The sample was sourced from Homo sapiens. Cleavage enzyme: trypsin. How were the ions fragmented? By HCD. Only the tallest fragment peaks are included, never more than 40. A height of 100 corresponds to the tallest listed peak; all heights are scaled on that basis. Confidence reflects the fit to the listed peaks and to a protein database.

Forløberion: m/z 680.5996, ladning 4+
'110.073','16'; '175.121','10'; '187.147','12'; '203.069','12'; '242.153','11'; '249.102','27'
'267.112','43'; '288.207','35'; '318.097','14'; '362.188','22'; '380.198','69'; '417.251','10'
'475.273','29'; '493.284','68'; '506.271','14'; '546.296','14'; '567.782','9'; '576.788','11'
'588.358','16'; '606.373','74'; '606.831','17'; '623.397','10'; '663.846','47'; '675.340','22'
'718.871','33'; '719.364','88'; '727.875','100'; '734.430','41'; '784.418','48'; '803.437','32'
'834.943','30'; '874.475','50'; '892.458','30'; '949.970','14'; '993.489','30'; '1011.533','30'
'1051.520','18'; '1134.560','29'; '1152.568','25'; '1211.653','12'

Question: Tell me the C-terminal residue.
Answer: Arginine, R.

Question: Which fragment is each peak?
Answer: 175.121 y1 +R | 288.207 y2 +L | 417.251 y3 +E | 546.296 y4 +E | 675.340 y5 +E | 803.437 y6 +K | 874.475 y7 +A | 1011.533 y8 +H | 506.271 y8++ | 1211.653 y10 +SL | 663.846 y11++ +D | 727.875 y12++ +Q | 784.418 y13++ +I | 834.943 y14++ +T | 892.458 y15++ +D | 949.970 y16++ +D | 993.489 y17++ +S | 267.112 b2 +EH | 380.198 b3 +L | 493.284 b4 +L | 606.373 b5 +L | 734.430 b6 +Q | 1051.520 b9 +SDD | 1152.568 b10 +T | 576.788 b10++ | 718.871 y12-H2O++ | 719.364 y12-NH3++ | 249.102 b2-H2O | 362.188 b3-H2O | 475.273 b4-H2O | 588.358 b5-H2O | 1134.560 b10-H2O | 567.782 b10-H2O++ | 203.069 int(SD) | 242.153 int(LQ) | 318.097 int(SDD) | 110.073 imm. H

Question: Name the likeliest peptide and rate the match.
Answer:
1. EHLLLQSDDTIQDSLHAKEEELR - 99%

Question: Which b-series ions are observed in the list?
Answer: b2, b3, b4, b5, b6, b9 and b10.

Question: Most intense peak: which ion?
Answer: Peak at m/z 727.875, assigned y12++: the last 12 residues (QDSLHAKEEELR), charge 2+.